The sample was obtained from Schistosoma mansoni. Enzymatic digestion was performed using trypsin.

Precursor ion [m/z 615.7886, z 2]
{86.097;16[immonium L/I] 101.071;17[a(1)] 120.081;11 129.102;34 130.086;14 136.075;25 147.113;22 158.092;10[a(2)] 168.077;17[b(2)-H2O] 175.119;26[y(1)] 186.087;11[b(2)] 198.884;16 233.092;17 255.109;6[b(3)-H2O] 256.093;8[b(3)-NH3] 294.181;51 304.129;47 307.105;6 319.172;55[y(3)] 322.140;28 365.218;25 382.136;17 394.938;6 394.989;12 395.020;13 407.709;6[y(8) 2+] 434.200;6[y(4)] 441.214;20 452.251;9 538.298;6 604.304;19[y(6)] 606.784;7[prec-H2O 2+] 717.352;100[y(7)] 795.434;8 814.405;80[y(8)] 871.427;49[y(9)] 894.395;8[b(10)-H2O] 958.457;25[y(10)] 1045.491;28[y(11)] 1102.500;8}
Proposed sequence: QGSSGPP[Oxidation]GLDGSR, probability 90%
Formula: C48H79N17O21
Intensity explained: 56%
Backbone bonds with an ion: 9 of 12
Residues whose order the peaks leave open: Q1-G2, G8-L9, G11-S12